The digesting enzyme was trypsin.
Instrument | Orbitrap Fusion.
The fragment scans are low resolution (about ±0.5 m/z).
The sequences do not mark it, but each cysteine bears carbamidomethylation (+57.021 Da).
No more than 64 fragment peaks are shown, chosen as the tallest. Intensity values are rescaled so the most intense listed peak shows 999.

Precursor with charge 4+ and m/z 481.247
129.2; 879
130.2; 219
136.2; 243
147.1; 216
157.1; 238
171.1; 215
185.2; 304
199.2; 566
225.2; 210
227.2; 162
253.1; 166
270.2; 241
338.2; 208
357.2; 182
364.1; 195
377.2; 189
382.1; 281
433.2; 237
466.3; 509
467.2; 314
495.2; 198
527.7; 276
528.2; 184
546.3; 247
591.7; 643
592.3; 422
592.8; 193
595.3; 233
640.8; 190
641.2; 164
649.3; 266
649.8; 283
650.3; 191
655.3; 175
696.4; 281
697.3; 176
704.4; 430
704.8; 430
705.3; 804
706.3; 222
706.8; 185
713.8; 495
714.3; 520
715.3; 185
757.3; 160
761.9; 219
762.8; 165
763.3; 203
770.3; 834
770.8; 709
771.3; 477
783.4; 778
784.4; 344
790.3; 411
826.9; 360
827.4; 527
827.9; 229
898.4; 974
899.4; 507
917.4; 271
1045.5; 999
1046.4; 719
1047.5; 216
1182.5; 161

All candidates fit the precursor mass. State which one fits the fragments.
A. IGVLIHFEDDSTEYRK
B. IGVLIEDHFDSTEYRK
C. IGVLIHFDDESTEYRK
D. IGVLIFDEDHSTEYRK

Option B: IGVLIEDHFDSTEYRK. b and y ions with a match: 14 for A, 18 for B, 12 for C and 13 for D.

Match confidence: secure, 99%
Fragment annotation: 1045.5 [y8] | 898.4 [y7] | 129.2 [y1-H2O] | 770.3 [y12^2] | 783.4 [y6] | 1046.4 [y8 iso1] | 591.7 [y9^2] | 827.4 [y13^2] | 714.3 [y11^2] | 466.3 [y3] | 899.4 [y7 iso1] | 784.4 [y6 iso1] | 649.8 [y10^2] | 696.4 [y5] | 136.2 [Y immonium] | 270.2 [b3] | 595.3 [y4] | 147.1 [y1] | 171.1 [b2] | 655.3 [b12-H2O^2] | 1182.5 [y9]